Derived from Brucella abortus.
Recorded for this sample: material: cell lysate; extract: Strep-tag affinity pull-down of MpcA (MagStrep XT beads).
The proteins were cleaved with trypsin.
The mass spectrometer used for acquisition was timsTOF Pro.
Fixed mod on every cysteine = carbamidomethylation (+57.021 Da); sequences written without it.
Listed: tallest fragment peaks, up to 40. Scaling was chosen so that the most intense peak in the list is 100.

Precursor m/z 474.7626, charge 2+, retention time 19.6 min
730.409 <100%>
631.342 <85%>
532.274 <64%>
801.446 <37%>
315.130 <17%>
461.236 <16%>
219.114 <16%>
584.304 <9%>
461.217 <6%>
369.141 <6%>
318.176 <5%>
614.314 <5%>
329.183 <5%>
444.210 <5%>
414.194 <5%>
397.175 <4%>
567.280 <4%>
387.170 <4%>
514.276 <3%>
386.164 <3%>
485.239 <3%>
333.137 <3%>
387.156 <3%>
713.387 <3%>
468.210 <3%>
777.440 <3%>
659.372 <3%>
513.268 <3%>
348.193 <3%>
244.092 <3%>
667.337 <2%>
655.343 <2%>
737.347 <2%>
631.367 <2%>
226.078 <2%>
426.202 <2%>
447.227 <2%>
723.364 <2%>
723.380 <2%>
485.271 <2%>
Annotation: y4 (461.236), y5 +A (532.274), y6 +V (631.342), y7 +V (730.409), y8 +A (801.446), b2 +FA (219.114), y3-H2O (329.183), y4-NH3 (444.210), y6-NH3 (614.314), y7-NH3 (713.387), int NE (244.092), int ANE (315.130), int ANEA (386.164)
Plausible peptides:
1) FAVVANEAK | 0.99
Modified residues: none; Formula: C43H69N11O13; Calculated monoisotopic mass: 947.5076 Da; Mass error: +3.2 ppm; Matched intensity: 80%; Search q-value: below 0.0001; Organism: Brucella abortus; Precursor neutral mass: 947.511 Da